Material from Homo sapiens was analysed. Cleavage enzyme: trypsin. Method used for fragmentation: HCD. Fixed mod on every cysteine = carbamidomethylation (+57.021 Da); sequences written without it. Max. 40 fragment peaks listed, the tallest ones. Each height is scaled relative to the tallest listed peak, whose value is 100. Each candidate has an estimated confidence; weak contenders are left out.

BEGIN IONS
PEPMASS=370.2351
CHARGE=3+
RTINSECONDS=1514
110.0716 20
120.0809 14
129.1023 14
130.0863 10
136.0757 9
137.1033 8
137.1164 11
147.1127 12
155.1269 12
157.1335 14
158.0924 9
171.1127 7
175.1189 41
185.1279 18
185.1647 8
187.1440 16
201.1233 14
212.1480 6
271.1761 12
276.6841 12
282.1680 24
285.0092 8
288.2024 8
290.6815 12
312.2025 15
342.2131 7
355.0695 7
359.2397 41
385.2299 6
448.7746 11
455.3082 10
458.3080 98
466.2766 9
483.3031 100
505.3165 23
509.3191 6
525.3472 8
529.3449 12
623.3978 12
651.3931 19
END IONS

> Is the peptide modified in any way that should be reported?
No, there is none to report.

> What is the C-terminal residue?
That is arginine (R).

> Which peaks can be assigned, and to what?
157.1335: int AL-CO, 158.0924: y1-NH3, 171.1127: int AV, 175.1189: y1, 185.1279: int AL, 185.1647: a2, 271.1761: y2-NH3, 282.1680: b5-NH3++, 288.2024: y2, 290.6815: b5++, 342.2131: y3-NH3, 359.2397: y3, 448.7746: y8++, 455.3082: a4, 458.3080: y4, 466.2766: b4-NH3, 483.3031: b4, 505.3165: y9++, 529.3449: y5, 623.3978: a6, 651.3931: b6

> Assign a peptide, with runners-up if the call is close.
VLRNPAVALR
Match confidence: 99%
Alternative assignments: none found